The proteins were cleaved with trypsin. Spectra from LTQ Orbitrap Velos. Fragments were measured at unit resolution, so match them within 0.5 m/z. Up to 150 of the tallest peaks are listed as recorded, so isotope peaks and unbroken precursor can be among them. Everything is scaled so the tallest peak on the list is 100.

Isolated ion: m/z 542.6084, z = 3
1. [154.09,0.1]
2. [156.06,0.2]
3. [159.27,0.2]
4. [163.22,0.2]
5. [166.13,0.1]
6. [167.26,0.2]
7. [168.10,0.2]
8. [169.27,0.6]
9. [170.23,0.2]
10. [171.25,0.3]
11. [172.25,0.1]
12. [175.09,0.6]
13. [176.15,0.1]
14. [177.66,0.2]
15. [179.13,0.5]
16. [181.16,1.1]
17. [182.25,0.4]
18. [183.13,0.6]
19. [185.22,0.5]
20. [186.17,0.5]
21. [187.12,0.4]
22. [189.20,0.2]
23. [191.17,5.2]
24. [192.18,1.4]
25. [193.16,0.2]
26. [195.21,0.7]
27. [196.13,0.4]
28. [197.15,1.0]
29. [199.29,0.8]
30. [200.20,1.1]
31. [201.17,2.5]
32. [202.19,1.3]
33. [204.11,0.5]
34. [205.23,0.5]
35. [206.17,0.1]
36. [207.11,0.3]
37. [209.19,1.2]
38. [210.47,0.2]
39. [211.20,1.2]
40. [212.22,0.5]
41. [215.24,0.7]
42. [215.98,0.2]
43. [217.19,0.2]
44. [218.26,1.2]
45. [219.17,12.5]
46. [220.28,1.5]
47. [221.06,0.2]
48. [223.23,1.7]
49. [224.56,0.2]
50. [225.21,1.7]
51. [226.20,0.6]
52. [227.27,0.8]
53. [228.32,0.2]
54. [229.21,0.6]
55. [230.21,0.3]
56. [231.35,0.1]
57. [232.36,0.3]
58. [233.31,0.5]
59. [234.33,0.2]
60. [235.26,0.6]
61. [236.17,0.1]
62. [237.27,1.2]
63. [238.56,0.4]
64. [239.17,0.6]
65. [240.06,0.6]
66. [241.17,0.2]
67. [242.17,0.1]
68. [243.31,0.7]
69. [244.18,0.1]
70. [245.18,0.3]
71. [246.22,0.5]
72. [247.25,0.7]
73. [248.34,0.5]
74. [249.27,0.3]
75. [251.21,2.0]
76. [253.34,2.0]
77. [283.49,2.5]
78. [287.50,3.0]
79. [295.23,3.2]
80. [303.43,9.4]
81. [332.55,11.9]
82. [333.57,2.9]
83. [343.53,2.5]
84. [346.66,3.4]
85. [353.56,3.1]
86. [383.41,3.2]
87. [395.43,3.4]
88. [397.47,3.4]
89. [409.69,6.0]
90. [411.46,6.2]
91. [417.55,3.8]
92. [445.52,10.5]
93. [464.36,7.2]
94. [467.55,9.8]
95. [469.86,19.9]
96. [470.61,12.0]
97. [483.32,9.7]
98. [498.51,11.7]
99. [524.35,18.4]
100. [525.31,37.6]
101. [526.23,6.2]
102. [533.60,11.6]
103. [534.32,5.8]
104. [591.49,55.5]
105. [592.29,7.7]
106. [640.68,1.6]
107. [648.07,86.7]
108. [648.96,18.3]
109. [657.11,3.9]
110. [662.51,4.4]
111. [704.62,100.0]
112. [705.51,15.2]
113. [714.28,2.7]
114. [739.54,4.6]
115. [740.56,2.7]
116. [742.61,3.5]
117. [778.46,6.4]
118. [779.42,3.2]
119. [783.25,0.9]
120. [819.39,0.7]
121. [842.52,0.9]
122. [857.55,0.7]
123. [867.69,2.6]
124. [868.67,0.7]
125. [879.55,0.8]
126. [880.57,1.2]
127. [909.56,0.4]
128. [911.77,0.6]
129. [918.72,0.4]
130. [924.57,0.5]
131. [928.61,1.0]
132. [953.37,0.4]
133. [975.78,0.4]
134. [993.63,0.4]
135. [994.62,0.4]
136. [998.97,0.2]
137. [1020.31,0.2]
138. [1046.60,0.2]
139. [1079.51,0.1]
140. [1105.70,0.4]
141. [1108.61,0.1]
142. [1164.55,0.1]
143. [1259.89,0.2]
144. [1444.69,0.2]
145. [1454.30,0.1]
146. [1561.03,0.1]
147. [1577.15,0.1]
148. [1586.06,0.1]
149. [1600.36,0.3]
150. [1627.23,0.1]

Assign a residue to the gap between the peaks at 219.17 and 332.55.
The difference is 113.38, which corresponds to leucine or isoleucine (L/I), residue mass 113.08.

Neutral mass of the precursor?
1624.803 Da, i.e. (m/z − 1.00728) × 3.

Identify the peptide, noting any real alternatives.
1. AFIITFDRPM(+15.99)DQR	98%

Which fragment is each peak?
191.17 -> a2+; 219.17 -> b2+; 283.49 -> y4++; 303.43 -> y2+; 332.55 -> b3+; 417.55 -> a4+; 445.52 -> b4+; 467.55 -> y7++; 591.49 -> y9++; 648.07 -> y10++; 704.62 -> y11++

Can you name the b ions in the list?
b2, b3 and b4.

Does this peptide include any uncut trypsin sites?
Missed sites: 0.